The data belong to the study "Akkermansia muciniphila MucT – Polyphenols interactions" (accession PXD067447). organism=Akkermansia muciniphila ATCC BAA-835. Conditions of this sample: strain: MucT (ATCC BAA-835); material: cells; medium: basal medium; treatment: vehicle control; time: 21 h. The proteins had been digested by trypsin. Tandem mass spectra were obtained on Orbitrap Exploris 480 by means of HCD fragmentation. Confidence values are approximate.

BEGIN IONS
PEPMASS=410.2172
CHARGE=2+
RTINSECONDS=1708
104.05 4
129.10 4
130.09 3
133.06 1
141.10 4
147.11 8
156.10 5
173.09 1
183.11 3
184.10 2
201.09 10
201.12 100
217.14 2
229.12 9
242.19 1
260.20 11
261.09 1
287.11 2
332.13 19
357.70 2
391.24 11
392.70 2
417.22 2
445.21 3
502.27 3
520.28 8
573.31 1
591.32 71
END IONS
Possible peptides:
  DIAEMLK (99%)
Mass error: -1.1 ppm
Intensity explained: 91%
Bonds covered: 5 of 6
Protein: Transcriptional regulator MntR (Amuc_0246, B2UME0)
Fragment ions: M immonium = 104.05, y1-H2O = 129.10, y1-NH3 = 130.09, y1 = 147.11, internal AE-CO = 173.09, internal AE = 201.09, a2 = 201.12, b2 = 229.12, y2-H2O = 242.19, y2 = 260.20, internal EM = 261.09, internal AEM = 332.13, y3 = 391.24, internal IAEM = 445.21, y4-H2O = 502.27, y4 = 520.28, y5-H2O = 573.31, y5 = 591.32